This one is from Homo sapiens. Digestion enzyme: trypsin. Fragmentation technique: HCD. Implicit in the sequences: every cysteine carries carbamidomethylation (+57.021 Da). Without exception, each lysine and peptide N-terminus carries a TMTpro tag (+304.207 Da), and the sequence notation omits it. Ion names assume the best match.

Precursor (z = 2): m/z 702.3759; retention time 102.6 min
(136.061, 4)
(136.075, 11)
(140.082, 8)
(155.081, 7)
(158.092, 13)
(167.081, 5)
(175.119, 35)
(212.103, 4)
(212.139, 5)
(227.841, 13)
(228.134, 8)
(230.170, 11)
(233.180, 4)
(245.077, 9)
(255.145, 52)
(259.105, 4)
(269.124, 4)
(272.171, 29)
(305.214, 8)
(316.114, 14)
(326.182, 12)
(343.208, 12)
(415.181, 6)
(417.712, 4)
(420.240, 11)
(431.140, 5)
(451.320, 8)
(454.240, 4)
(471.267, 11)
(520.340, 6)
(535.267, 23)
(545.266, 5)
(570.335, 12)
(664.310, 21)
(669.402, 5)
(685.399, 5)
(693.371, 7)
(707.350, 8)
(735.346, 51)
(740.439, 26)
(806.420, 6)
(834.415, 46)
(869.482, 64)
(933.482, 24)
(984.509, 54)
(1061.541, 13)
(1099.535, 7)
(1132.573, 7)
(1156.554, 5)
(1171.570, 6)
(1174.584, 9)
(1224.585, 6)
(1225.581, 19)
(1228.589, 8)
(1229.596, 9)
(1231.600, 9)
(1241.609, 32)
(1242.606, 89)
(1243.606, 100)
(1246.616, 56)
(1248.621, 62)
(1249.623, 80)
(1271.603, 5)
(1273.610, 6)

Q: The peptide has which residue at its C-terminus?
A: Arginine, written R.

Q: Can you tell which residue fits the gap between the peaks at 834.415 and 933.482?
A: A difference of 99.067 is observed; it matches valine (V), residue mass 99.068.

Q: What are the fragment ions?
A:
y1 175.119
y2 272.171
y3 343.208
y4 471.267
y5 570.335
y6 669.402
y7 740.439
y8 869.482
y9 984.509
b1 420.240
b2 535.267
b3 664.310
b4 735.346
b5 834.415
b6 933.482
b7 1061.541
b8 1132.573
y1-NH3 158.092
y2-NH3 255.145
y3-NH3 326.182
y4-NH3 454.240
a4 707.350
a5 806.420
p-H2O 2+ 693.371
internal VQ 228.134
internal DE 245.077
internal DEA 316.114
internal DEAV 415.181
intact tag 305.214

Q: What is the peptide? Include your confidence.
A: DDEAVVQAPR
Match confidence: confident, 99%

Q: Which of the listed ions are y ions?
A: y1, y2, y3, y4, y5, y6, y7, y8 and y9.

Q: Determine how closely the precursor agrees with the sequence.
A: Compared with the calculated m/z (702.3761), the error amounts to -0.3 ppm.